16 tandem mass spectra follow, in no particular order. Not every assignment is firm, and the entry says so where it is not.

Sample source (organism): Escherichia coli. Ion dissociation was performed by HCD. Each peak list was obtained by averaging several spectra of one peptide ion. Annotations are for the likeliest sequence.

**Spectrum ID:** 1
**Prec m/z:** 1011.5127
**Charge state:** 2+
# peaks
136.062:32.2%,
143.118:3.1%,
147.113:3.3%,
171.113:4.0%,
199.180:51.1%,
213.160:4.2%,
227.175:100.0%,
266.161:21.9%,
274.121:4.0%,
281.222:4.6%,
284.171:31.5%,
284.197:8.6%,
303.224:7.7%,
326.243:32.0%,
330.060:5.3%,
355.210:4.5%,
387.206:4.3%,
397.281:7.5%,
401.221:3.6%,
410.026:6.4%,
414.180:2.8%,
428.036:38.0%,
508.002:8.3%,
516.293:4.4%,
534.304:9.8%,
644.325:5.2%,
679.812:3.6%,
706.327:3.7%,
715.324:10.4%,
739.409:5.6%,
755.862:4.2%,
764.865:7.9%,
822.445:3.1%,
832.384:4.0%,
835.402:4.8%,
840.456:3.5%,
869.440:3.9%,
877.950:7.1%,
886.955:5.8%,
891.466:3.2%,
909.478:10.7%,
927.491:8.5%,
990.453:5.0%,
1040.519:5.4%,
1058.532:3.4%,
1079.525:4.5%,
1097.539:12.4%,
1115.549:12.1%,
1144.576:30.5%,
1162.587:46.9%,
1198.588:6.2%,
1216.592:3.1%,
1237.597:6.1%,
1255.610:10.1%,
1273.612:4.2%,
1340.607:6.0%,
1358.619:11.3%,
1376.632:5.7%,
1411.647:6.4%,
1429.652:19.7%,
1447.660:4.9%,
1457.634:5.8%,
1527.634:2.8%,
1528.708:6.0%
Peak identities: no ion series assigned
Best match: no reliable match

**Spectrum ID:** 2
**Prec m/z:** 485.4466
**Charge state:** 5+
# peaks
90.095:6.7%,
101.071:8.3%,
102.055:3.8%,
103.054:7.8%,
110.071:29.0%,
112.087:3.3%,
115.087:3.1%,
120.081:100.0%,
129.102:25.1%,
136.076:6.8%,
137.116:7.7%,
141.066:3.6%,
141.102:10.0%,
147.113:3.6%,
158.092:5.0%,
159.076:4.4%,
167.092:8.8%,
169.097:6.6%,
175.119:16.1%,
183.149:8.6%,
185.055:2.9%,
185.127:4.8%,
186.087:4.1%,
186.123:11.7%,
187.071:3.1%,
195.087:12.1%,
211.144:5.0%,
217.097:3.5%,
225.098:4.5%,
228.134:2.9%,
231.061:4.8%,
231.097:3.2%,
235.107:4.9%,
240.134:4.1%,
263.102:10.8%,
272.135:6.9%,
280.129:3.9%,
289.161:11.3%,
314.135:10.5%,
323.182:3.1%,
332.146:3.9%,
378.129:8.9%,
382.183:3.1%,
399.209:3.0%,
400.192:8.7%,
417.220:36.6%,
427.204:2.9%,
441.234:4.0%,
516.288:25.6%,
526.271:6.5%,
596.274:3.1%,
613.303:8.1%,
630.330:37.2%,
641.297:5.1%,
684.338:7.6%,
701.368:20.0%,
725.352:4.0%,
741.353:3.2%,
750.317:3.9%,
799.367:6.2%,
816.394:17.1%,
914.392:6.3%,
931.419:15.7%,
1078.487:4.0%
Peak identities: 175.119 is y1, 289.161 is y2, 417.220 is y3, 516.288 is y4, 630.330 is y5, 701.368 is y6, 816.394 is y7, 931.419 is y8, 1078.487 is y9, 211.144 is b2, 441.234 is b4, 158.092 is y1-NH3, 272.135 is y2-NH3, 399.209 is y3-H2O, 400.192 is y3-NH3, 613.303 is y5-NH3, 684.338 is y6-NH3, 799.367 is y7-NH3, 914.392 is y8-NH3, 183.149 is a2, 159.076 is internal-DA-CO, 186.087 is internal-AN, 187.071 is internal-DA, 228.134 is internal-VQ, 231.061 is internal-DD, 231.097 is internal-TE, 235.107 is internal-FD-CO, 263.102 is internal-FD, 378.129 is internal-FDD, 101.071 is Imm-Q, 102.055 is Imm-E, 112.087 is Imm-R-NH3, 120.081 is Imm-F
Best match: PLTEVEQK(+8)AANGVFDDANVQNR
Match confidence: 0.99
Chemical formula: C96[13C]6H163N29[15N]2O37 | Share of listed intensity explained: 66%

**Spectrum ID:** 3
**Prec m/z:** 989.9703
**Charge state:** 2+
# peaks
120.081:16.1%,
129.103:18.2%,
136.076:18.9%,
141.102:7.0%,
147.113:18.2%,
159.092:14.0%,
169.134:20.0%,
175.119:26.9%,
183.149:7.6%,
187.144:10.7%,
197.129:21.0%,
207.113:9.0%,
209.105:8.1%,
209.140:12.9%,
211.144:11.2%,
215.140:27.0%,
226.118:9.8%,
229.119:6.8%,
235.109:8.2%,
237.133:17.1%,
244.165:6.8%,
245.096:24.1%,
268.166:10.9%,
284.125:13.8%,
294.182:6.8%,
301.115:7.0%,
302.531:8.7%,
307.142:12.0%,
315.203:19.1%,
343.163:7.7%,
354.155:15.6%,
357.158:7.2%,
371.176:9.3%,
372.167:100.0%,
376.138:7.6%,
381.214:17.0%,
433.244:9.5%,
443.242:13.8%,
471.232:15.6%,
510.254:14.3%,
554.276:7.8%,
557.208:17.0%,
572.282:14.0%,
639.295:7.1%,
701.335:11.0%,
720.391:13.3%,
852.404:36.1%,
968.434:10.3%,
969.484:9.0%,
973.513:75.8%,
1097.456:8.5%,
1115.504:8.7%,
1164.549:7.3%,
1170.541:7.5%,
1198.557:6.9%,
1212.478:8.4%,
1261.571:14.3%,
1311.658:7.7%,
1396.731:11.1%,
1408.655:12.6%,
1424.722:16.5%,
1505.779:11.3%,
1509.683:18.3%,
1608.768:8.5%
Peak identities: 147.113 is y1, 294.182 is y2, 381.214 is y3, 510.254 is y4, 639.295 is y5, 852.404 is y8, 235.109 is b2, 372.167 is b3, 471.232 is b4, 572.282 is b5, 129.103 is y1-H2O, 354.155 is b3-H2O, 554.276 is b5-H2O, 701.335 is b6-H2O, 207.113 is a2, 443.242 is a4, 343.163 is internal-GGVE, 120.081 is Imm-F, 136.076 is Imm-Y
Best match: YAHVTFFFNGGVEESFK
Match confidence: 0.99
Chemical formula: C95H127N21O26 | Share of listed intensity explained: 37%

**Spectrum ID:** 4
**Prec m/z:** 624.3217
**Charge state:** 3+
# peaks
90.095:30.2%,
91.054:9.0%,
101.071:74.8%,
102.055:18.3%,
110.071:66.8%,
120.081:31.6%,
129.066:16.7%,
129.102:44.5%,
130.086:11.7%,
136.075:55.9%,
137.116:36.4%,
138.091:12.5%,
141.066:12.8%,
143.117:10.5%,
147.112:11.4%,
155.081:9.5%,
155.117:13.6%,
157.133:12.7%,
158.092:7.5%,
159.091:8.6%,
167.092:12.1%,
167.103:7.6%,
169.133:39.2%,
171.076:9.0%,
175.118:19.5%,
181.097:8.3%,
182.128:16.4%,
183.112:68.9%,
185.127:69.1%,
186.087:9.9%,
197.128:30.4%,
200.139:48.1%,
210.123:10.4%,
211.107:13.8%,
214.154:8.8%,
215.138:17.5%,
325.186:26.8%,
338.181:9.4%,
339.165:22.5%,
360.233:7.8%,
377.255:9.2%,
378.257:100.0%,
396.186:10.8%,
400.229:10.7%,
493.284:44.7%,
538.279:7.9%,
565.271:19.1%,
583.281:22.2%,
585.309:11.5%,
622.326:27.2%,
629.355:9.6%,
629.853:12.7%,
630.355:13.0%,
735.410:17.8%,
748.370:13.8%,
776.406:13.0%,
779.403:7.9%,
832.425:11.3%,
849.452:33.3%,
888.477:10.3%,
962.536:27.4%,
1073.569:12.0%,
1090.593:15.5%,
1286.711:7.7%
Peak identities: 175.118 is y1, 832.425 is y7, 158.092 is y1-NH3, 210.123 is b2-H2O, 211.107 is b2-NH3, 338.181 is b3-H2O, 339.165 is b3-NH3, 396.186 is b4-NH3, 583.281 is b6-H2O, 779.403 is b8-H2O, 101.071 is a1, 200.139 is a2, 102.055 is Imm-E
Best match: QVQGSTPVQ(deam)LNLEN(deam)GK(deam)R
Match confidence: 0.45
Next best: QVQGSTPVQ(deam)LN(deam)LENGK(deam)R, probability 0.05

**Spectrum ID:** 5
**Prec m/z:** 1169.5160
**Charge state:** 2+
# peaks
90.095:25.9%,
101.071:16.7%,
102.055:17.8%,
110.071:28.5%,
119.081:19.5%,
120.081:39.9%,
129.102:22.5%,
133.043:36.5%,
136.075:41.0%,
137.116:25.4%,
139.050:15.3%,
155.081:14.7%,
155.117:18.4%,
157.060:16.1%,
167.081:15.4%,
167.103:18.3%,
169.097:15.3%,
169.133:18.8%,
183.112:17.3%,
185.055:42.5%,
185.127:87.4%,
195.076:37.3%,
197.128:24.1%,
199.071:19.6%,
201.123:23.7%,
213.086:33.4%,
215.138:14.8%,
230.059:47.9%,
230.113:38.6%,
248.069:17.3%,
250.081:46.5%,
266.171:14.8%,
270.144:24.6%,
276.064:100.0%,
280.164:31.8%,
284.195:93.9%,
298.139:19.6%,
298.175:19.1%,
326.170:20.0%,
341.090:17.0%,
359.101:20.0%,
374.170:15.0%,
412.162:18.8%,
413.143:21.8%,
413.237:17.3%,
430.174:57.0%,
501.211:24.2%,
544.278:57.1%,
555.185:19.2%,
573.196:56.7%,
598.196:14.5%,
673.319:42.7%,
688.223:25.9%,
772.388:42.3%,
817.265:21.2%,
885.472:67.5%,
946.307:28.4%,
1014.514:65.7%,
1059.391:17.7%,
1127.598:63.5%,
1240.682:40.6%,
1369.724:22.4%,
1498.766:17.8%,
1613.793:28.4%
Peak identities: 276.064 is b2, 133.043 is a1, 248.069 is a2, 102.055 is Imm-E
Best match: C(cam)DMVDDEELLELVEM(cam)EVR(cam)
Match confidence: 0.35
Next best: C(cam)DM(cam)VDDEELLELVEMEVR(cam), probability 0.15

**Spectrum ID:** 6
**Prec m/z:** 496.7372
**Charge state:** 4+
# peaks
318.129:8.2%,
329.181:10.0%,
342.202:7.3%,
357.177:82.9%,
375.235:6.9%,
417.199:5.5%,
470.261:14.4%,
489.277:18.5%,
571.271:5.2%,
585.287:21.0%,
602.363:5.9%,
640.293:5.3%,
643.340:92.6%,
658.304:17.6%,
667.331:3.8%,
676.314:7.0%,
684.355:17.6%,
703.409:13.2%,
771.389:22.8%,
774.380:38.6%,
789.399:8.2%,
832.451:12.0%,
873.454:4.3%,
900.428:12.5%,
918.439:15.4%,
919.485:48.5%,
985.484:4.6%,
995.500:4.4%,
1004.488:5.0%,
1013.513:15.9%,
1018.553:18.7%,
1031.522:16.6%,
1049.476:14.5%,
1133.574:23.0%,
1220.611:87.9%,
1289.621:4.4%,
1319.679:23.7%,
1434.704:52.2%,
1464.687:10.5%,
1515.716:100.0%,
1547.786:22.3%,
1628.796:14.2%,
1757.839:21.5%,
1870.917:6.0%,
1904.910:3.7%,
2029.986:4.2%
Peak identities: 375.235 is y3, 489.277 is y4, 602.363 is y5, 703.409 is y6, 832.451 is y7, 919.485 is y8, 1018.553 is y9, 1133.574 is y10, 357.177 is b3, 470.261 is b4, 585.287 is b5, 684.355 is b6, 667.331 is b6-NH3, 329.181 is a3, 318.129 is internal-SET, 342.202 is internal-LLD, 417.199 is internal-VSET
Best match: NELLDVS(ph)DVSETINSIR
Match confidence: 0.85
Next best: NELLDVSDVS(ph)ETINSIR, probability 0.10
Chemical formula: C79H135N22O35P | Share of listed intensity explained: 33%

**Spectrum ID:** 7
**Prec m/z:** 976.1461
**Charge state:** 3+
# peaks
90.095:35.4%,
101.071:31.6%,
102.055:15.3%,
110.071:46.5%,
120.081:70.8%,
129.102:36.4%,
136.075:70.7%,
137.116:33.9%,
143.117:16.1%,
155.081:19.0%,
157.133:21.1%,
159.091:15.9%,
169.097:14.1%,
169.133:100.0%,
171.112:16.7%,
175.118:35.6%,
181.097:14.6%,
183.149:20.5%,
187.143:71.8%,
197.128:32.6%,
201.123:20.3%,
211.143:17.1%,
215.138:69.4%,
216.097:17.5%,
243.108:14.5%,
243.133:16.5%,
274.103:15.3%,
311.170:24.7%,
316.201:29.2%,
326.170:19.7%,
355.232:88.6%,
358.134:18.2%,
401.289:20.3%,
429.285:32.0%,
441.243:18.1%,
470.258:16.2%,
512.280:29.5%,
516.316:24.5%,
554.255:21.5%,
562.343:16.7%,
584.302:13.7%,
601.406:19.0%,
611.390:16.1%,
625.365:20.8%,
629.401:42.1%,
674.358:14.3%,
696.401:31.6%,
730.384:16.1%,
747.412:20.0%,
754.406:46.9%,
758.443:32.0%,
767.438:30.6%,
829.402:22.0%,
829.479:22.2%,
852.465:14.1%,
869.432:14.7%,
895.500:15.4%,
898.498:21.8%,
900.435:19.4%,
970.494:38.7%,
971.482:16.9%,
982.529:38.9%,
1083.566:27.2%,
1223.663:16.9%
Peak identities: 441.243 is y4, 512.280 is y5, 625.365 is y6, 696.401 is y7, 767.438 is y8, 895.500 is y9, 982.529 is y10, 215.138 is b2, 197.128 is b2-H2O, 187.143 is a2, 274.103 is internal-TGD, 101.071 is Imm-Q, 102.055 is Imm-E, 110.071 is Imm-H, 136.075 is Imm-Y
Best match: TLLMDEQDHGYALTGDALSQAAIAAANR(+10)
Match confidence: 0.90
Chemical formula: C117[13C]6H198N32[15N]4O44S | Share of listed intensity explained: 30%

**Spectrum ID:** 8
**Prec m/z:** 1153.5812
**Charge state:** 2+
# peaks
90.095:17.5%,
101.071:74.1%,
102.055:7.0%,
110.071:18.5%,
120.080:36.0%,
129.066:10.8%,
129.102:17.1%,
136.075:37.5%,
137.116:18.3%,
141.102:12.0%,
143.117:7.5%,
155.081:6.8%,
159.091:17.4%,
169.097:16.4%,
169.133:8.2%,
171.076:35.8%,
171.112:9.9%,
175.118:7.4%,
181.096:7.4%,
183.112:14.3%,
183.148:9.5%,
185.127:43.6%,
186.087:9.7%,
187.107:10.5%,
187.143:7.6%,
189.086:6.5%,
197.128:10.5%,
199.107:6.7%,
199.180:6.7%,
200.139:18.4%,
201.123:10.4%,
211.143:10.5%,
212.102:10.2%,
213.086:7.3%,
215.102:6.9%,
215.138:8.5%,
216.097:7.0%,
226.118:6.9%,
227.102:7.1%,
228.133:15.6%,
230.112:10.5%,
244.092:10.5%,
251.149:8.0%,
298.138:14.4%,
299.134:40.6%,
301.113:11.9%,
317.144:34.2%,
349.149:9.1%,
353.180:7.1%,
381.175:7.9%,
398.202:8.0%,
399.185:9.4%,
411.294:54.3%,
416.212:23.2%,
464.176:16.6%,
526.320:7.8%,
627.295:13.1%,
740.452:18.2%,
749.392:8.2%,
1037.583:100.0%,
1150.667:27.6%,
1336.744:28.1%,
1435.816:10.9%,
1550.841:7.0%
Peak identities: 189.086 is b2, 317.144 is b3, 416.212 is b4, 171.076 is b2-H2O, 299.134 is b3-H2O, 398.202 is b4-H2O, 399.185 is b4-NH3, 101.071 is Imm-Q, 102.055 is Imm-E, 136.075 is Imm-Y, 159.091 is Imm-W
Best match: STQVYGQ(deam)DVWLPAETLDLIR(cit)
Match confidence: 0.60

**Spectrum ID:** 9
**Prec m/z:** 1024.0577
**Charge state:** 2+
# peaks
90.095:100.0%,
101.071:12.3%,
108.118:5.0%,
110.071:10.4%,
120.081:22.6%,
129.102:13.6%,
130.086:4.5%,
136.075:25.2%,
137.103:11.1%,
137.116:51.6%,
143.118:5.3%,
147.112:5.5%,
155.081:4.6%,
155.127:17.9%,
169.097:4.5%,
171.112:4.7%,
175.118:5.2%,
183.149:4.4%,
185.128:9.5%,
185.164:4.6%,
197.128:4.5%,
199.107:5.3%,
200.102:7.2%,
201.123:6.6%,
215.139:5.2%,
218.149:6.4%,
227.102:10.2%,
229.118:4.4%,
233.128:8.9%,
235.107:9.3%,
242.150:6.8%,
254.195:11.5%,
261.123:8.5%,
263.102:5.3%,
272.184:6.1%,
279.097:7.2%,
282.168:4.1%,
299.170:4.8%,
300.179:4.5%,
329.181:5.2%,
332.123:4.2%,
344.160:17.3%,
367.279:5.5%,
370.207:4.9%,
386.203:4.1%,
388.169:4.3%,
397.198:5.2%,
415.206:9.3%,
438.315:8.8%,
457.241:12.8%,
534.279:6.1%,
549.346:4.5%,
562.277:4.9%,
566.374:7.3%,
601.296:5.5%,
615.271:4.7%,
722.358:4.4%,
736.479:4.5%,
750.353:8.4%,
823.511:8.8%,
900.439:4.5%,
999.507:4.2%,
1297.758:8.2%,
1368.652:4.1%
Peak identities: 155.127 is y1, 254.195 is y2, 367.279 is y3, 438.315 is y4, 566.374 is y5, 736.479 is y7, 823.511 is y8, 1297.758 is y12, 300.179 is b2, 415.206 is b3, 562.277 is b4, 750.353 is b6, 1368.652 is b12, 137.116 is y1-H2O, 549.346 is y5-NH3, 282.168 is b2-H2O, 397.198 is b3-H2O, 272.184 is a2, 534.279 is a4, 722.358 is a6, 299.170 is internal-GIQ, 370.207 is internal-GIQA, 386.203 is internal-SGIQ, 101.071 is Imm-Q, 120.081 is Imm-F, 136.075 is Imm-Y
Best match: K(+8)YDFSTPYTISGIQALVK(+8)
Match confidence: 0.99
Chemical formula: C83[13C]12H147N17[15N]4O28 | Share of listed intensity explained: 43%

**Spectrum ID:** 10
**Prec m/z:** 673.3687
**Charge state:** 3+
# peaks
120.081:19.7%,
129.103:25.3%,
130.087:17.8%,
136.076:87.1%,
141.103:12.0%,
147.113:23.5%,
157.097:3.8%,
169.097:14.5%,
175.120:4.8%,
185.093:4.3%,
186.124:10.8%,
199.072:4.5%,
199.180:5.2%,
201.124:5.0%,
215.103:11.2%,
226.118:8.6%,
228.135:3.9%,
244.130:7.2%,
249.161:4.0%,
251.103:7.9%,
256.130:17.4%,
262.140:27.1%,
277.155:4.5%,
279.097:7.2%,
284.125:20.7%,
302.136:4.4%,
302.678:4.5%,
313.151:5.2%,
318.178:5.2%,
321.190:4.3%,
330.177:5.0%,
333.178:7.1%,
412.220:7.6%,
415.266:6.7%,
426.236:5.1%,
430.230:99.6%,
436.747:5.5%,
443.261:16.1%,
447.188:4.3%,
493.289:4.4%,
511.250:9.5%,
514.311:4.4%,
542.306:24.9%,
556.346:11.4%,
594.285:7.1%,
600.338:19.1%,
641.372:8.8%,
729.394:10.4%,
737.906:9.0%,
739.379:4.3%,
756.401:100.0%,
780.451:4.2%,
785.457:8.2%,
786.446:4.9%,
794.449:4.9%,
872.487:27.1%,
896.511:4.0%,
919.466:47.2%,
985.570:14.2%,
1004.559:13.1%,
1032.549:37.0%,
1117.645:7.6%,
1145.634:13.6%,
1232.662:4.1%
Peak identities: 147.113 is y1, 262.140 is y2, 333.178 is y3, 430.230 is y4, 600.338 is y6, 542.306 is b5, 641.372 is b6, 321.190 is b6++, 756.401 is b7, 919.466 is b8, 1032.549 is b9, 1145.634 is b10, 1232.662 is b11, 129.103 is y1-H2O, 130.087 is y1-NH3, 244.130 is y2-H2O, 412.220 is y4-H2O, 739.379 is b7-NH3, 729.394 is b13-H2O++, 514.311 is a5, 1004.559 is a9, 1117.645 is a10, 141.103 is internal-PA-CO, 169.097 is internal-PA, 201.124 is internal-IS, 215.103 is internal-VD, 249.161 is internal-YL-CO, 251.103 is internal-DY-CO, 277.155 is internal-YL, 279.097 is internal-DY, 284.125 is internal-PAD, 136.076 is Imm-Y
Best match: RAQSVVDYLISK(cm)GIPADK
Match confidence: 0.99
Chemical formula: C89H148N24O29 | Share of listed intensity explained: 73%

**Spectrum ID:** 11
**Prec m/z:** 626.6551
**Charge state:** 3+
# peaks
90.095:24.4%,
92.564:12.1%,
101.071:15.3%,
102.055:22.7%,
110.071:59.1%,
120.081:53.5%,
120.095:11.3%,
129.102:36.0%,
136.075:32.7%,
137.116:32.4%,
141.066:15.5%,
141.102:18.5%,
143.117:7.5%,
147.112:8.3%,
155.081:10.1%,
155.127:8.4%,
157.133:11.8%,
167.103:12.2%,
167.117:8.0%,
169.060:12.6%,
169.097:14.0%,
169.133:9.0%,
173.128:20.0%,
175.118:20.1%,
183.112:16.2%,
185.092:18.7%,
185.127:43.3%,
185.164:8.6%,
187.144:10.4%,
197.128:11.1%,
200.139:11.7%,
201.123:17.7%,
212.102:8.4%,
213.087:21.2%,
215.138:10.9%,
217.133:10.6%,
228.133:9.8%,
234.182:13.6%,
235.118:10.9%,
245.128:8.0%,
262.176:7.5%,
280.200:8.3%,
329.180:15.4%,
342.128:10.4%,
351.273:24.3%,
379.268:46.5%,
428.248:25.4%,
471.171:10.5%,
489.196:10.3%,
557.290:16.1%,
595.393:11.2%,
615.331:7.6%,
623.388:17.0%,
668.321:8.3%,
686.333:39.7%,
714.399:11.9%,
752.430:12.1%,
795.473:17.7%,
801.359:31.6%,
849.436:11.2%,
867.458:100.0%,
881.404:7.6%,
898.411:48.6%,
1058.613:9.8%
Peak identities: 185.127 is y1, 329.180 is y3, 428.248 is y4, 557.290 is y5, 686.333 is y6, 801.359 is y7, 898.411 is y8, 280.200 is b2, 379.268 is b3, 623.388 is b5, 752.430 is b6, 867.458 is b7, 167.117 is y1-H2O, 668.321 is y6-H2O, 351.273 is a3, 595.393 is a5, 169.133 is internal-VP-CO, 185.092 is internal-PD-CO, 197.128 is internal-VP, 213.087 is internal-PD, 217.133 is internal-PF-CO, 245.128 is internal-PF, 342.128 is internal-PDE, 471.171 is internal-PDEE, 489.196 is internal-PFED, 102.055 is Imm-E, 120.081 is Imm-F
Best match: R(+10)LVPFEDLPDEEVGSR(+10)
Match confidence: 0.99
Chemical formula: C69[13C]12H128N14[15N]8O28 | Share of listed intensity explained: 53%

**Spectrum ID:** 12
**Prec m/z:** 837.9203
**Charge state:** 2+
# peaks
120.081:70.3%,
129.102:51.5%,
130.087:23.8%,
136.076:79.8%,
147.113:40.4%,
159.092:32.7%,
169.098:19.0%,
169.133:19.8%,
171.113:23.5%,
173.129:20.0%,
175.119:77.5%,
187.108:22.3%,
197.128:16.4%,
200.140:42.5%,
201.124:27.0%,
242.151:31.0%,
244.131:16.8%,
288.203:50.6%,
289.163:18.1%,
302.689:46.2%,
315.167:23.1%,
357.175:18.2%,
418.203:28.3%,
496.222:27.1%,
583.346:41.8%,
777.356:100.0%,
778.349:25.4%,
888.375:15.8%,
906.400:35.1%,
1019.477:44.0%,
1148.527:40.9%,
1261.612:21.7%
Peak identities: 175.119 is y1, 289.163 is y2, 418.203 is y3, 777.356 is y6, 906.400 is y7, 1019.477 is y8, 1148.527 is y9, 1261.612 is y10, 187.108 is b2, 169.098 is b2-H2O, 173.129 is internal-SL-CO, 201.124 is internal-SL, 315.167 is internal-SLN, 357.175 is internal-NLE, 120.081 is Imm-F, 778.349 is y6 iso1
Best match: VSLNLEIEPFDENR
Match confidence: 0.99
Chemical formula: C73H115N19O26 | Share of listed intensity explained: 51%

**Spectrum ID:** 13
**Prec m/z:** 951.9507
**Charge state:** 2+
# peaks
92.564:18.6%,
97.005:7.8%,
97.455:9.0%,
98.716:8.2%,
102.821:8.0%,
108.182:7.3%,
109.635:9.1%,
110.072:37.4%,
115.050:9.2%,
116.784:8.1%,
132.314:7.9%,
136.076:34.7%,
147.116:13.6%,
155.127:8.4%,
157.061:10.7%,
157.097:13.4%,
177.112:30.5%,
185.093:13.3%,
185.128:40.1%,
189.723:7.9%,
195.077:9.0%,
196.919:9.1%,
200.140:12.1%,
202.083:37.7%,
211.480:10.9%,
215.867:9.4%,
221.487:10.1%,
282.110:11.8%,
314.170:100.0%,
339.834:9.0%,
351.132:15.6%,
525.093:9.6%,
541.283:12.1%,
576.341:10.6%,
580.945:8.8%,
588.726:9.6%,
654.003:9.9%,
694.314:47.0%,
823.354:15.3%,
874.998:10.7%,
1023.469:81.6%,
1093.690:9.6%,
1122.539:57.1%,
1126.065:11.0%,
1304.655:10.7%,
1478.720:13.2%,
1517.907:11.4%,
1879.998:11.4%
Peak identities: 202.083 is b2, 282.110 is b3-NH3, 110.072 is Imm-H, 136.076 is Imm-Y
Best match: SNPSYKVTVEGH(cam)ADER(cam)
Match confidence: 0.25
Next best: SNPSYK(cam)VTVEGHADER(cam), probability 0.20

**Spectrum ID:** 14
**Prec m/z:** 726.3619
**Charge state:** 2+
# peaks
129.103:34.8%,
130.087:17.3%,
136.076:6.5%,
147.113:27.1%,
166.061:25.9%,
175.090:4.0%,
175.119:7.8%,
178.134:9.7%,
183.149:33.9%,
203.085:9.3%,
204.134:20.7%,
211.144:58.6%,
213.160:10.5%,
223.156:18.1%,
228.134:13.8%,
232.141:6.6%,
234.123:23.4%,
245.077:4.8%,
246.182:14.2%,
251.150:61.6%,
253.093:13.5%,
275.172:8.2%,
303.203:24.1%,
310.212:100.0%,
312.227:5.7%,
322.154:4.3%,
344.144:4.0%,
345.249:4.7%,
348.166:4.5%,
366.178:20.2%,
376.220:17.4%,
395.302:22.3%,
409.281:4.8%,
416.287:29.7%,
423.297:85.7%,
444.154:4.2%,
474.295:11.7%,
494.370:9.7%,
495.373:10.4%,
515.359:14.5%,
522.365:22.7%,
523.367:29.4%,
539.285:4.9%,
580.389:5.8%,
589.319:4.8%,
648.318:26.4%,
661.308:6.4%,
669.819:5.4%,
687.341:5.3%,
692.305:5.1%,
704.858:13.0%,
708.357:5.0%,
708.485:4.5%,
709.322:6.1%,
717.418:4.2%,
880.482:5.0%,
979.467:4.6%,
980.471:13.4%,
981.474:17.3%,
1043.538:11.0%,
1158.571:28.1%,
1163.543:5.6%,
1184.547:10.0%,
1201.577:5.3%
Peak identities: 147.113 is y1, 246.182 is y2, 345.249 is y3, 474.295 is y4, 589.319 is y5, 717.418 is y6, 880.482 is y7, 1201.577 is y9, 669.819 is y10++, 251.150 is b2, 366.178 is b3, 129.103 is y1-H2O, 130.087 is y1-NH3, 1184.547 is y9-NH3, 661.308 is y10-NH3++, 348.166 is b3-H2O, 223.156 is a2, 344.144 is internal-DEV, 136.076 is Imm-Y
Best match: LHDY(carb)YKDEVVK
Match confidence: 0.99
Chemical formula: C66H98N16O21 | Share of listed intensity explained: 25%

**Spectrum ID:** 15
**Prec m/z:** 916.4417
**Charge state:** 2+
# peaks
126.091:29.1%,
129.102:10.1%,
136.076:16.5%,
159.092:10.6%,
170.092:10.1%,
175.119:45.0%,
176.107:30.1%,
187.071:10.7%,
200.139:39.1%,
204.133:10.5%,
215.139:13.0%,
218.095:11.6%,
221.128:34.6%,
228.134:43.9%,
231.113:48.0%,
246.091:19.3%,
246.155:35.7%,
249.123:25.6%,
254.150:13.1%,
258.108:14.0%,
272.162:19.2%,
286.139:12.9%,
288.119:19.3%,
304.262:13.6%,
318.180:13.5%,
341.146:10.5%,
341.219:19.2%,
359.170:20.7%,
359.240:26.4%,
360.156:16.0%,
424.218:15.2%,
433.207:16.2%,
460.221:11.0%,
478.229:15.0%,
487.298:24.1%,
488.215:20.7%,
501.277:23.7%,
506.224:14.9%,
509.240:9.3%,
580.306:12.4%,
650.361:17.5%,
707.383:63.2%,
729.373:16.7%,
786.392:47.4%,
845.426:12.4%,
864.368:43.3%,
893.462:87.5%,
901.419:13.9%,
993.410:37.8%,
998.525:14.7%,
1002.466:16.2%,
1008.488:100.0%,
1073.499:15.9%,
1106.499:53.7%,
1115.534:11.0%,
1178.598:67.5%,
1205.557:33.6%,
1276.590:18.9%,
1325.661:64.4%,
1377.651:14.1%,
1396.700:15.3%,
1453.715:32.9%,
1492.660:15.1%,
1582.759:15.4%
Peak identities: 175.119 is y1, 246.155 is y2, 359.240 is y3, 487.298 is y4, 650.361 is y5, 707.383 is y6, 893.462 is y7, 1008.488 is y8, 249.123 is b2, 506.224 is b5, 231.113 is b2-H2O, 360.156 is b3-H2O, 488.215 is b5-H2O, 221.128 is a2, 478.229 is a5, 258.108 is internal-EGA, 288.119 is internal-TEG, 136.076 is Imm-Y, 159.092 is Imm-W
Best match: FTEGAFK(carb)DWGYQLAR
Match confidence: 0.99
Chemical formula: C85H118N22O24 | Share of listed intensity explained: 39%

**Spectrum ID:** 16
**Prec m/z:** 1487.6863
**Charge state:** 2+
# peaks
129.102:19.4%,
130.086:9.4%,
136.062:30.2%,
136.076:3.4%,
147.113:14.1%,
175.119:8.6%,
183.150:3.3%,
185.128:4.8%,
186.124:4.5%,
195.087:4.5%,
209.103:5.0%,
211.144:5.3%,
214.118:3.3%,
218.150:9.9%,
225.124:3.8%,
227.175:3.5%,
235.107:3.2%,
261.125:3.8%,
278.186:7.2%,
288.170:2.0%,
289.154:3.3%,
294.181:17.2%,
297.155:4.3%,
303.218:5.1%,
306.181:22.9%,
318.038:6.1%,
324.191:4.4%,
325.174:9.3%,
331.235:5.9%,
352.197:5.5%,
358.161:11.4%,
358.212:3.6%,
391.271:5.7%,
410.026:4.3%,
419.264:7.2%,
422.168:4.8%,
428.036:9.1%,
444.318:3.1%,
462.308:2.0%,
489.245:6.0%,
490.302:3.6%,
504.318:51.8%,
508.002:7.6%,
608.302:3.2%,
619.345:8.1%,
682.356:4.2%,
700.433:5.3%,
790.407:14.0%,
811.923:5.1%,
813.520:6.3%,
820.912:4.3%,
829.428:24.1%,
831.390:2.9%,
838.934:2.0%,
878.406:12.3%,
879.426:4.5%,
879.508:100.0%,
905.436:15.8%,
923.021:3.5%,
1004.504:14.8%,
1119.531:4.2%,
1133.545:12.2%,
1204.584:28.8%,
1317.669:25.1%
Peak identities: 147.113 is y1, 294.181 is y2, 504.318 is y4, 619.345 is y5, 790.407 is y7, 905.436 is y8, 1004.504 is y9, 1133.545 is y10, 1204.584 is y11, 1317.669 is y12, 129.102 is y1-H2O, 130.086 is y1-NH3, 358.161 is internal-IDE, 358.212 is internal-PLF, 136.076 is Imm-Y
Best match: Y(ph)VGNIDEDGAC(cam)RVKIAEVDGNDPLFK
Match confidence: 0.85
Chemical formula: C125H197N34O46PS | Share of listed intensity explained: 38%